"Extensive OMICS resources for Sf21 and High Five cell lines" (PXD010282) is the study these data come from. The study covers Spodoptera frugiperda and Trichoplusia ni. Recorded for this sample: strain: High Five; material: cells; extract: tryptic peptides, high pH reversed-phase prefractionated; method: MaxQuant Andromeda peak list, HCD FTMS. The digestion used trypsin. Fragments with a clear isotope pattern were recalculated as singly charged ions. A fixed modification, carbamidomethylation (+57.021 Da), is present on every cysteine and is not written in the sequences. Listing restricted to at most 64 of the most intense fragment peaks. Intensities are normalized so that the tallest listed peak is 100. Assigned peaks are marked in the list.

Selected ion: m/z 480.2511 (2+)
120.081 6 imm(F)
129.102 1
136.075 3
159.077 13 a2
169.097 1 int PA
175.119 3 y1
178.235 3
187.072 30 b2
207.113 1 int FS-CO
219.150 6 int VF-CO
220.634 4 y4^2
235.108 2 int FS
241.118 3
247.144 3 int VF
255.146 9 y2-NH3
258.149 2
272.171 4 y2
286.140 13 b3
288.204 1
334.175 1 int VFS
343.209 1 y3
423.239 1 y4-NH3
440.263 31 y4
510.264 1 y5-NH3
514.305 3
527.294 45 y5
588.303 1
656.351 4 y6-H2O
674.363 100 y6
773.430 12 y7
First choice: DAVFSPAPR
Confidence in the match: confident
Other candidates: n/a
Formula: C43H66N12O13
Calculated mass: 958.4872 Da
Mass error: +0.4 ppm
Organism: Trichoplusia ni